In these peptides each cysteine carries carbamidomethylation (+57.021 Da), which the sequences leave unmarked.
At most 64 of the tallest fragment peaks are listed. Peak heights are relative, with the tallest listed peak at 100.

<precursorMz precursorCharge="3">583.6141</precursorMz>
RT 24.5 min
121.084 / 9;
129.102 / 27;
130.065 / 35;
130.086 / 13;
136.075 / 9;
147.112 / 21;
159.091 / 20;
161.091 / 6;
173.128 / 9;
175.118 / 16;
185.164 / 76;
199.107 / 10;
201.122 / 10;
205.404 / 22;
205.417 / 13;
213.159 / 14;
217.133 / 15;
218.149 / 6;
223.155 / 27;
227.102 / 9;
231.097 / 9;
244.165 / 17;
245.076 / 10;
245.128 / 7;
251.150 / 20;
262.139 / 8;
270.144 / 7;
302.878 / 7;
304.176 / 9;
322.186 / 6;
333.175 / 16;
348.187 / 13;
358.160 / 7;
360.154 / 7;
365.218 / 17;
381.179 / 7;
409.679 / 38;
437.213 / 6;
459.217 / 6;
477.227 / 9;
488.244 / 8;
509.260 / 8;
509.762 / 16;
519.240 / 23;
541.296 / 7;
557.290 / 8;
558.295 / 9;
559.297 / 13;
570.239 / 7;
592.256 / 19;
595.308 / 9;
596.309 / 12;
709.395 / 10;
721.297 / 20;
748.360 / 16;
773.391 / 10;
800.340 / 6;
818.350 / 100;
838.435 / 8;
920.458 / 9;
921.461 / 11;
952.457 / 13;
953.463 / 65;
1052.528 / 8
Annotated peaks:
| m/z | ion |
|---|---|
| 147.112 | y1 |
| 348.187 | y4 |
| 477.227 | y5 |
| 592.256 | y6 |
| 721.297 | y7 |
| 818.350 | y8 |
| 409.679 | y8++ |
| 459.217 | y9++ |
| 129.102 | y1-H2O |
| 130.086 | y1-NH3 |
| 800.340 | y8-H2O |
| 270.144 | b3-H2O |
| 541.296 | b6-H2O |
| 161.091 | a2 |
| 159.091 | imm W |
Sequences that fit:
1) TSVSLAWSVPEDEGGSK (99%)
Modified residues: none | Precursor error: -3.4 ppm | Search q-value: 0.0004 | From protein: Titin (Ttn, A2ASS6) | Protein's organism: Mus musculus | Measured neutral mass: 1747.820 Da

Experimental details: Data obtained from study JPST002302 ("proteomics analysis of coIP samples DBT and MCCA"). The sample is from Mus musculus. Experimental condition: genotype: wild type; treatment: anti-MCCA antibody pull-down. Enzyme used for proteolysis: trypsin. Measured on Q Exactive (HCD).